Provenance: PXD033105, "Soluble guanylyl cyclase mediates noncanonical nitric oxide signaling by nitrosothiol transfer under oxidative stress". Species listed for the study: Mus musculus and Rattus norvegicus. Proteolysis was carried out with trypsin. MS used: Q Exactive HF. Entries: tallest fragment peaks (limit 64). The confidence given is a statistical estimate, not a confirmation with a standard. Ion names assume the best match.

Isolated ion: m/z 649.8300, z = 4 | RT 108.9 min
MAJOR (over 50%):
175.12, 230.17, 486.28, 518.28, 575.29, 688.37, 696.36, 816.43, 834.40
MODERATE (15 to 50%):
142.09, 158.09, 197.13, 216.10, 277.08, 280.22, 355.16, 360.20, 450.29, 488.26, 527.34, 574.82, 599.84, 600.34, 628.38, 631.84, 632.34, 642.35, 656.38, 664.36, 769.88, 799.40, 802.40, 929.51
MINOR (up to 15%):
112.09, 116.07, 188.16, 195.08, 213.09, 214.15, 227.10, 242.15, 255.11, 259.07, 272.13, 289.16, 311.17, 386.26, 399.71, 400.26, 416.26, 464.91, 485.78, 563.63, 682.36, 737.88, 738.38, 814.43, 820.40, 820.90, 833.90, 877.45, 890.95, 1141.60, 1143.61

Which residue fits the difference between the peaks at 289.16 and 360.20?
Delta = 71.04; match: alanine (A) (residue mass 71.04).

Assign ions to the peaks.
112.09 Imm-R-NH3 | 158.09 y_1-NH3 | 175.12 y_1 | 214.15 internal IQ-CO | 216.10 internal SQ | 230.17 cleaved tag | 242.15 internal IQ | 259.07 internal M[+15.9949]E-H2O | 272.13 y_2-NH3 | 277.08 internal M[+15.9949]E | 289.16 y_2 | 360.20 y_3 | 399.71 y_7-H2O++ | 488.26 y_4 | 518.28 b_5++ | 574.82 b_6++ | 575.29 y_5 | 631.84 b_7++ | 632.34 b_7++ isotope | 688.37 y_6 | 696.36 b_8++ | 769.88 b_9++ | 799.40 y_7-NH3 | 816.43 y_7 | 834.40 b_10++ | 890.95 b_11++ | 929.51 y_8

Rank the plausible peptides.
[+229.1629]-K[+229.1629]M[+15.9949]EGDLNEM[+15.9949]EIQLSQANR
Chance of being right: 99%
Competing matches: none